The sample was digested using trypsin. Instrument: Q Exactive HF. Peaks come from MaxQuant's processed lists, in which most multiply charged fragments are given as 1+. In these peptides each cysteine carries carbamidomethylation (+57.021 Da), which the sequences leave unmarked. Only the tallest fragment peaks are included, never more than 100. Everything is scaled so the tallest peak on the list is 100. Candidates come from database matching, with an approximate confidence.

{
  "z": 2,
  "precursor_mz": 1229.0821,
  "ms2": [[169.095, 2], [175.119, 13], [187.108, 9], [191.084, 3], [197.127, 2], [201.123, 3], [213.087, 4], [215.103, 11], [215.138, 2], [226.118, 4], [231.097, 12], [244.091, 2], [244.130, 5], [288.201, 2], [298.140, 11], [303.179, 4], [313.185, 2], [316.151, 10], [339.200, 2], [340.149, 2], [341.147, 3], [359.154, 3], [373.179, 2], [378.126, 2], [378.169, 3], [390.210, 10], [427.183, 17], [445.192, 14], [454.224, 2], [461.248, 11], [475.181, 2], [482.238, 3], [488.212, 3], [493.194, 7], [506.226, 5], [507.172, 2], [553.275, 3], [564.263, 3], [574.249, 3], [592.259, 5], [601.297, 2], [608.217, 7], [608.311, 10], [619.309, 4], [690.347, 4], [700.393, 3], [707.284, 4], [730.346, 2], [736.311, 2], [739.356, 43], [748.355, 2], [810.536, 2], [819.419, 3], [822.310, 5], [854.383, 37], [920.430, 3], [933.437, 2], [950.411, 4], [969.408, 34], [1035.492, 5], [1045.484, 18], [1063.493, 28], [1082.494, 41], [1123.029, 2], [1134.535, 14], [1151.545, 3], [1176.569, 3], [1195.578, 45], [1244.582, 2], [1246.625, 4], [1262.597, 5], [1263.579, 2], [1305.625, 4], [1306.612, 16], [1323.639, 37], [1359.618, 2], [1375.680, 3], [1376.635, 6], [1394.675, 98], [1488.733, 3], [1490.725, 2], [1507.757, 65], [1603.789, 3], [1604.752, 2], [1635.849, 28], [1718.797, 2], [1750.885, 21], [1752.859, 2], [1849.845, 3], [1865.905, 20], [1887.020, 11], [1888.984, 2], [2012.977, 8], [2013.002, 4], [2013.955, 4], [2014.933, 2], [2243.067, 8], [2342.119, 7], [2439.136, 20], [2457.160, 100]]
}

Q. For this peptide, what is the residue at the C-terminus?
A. That is arginine (R).

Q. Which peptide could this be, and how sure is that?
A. DVTEFDDKLAQLIDDMFASQR
Chance of being right: 0.99

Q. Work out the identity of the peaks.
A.
| m/z | ion |
|---|---|
| 2457.160 | p |
| 1394.675 | y12 |
| 1507.757 | y13 |
| 1195.578 | y10 |
| 739.356 | y6 |
| 1082.494 | y9 |
| 1323.639 | y11 |
| 854.383 | y7 |
| 969.408 | y8 |
| 1063.493 | b9 |
| 1635.849 | y14 |
| 1750.885 | y15 |
| 1865.905 | y16 |
| 1045.484 | b9-H2O |
| 427.183 | b4-H2O |
| 1306.612 | y11-NH3 |
| 1134.535 | b10 |
| 445.192 | b4 |
| 175.119 | y1 |
| 231.097 | int TE |
| 215.103 | b2 |
| 461.248 | y4 |
| 298.140 | b3-H2O |
| 390.210 | y3 |
| 316.151 | b3 |
| 608.311 | y5 |
| 187.108 | a2 |
| 2012.977 | y17 |
| 2243.067 | y19 |
| 493.194 | int TEFD |
| 2342.119 | y20 |
| 822.310 | b7 |
| 1262.597 | b11 |
| 244.130 | int DK |
| 592.259 | b5 |
| 506.226 | int FDDK |
| 213.087 | int TE-H2O |
| 950.411 | b8 |
| 707.284 | b6 |
| 1305.625 | y11-H2O |
| 303.179 | y2 |
| 1603.789 | b14 |
| 1849.845 | b16 |
| 201.123 | int VT |
| 1375.680 | b12 |
| 564.263 | a5 |
| 359.154 | int DDK |
| 574.249 | b5-H2O |
| 378.169 | int TEF |
| 1490.725 | y13-NH3 |
| 1718.797 | b15 |
| 313.185 | int LAQ |
| 1244.582 | b11-H2O |
| 373.179 | y3-NH3 |
| 507.172 | int EFDD |

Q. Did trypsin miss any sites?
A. The count is 1, after K8.

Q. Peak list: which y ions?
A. y1, y2, y3, y4, y5, y6, y7, y8, y9, y10, y11, y12, y13, y14, y15, y16, y17, y19 and y20.

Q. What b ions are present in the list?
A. b2, b3, b4, b5, b6, b7, b8, b9, b10, b11, b12, b14, b15 and b16.

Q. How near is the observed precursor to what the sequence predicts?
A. That is an error of -1.3 ppm, since the calculated m/z is 1229.0838.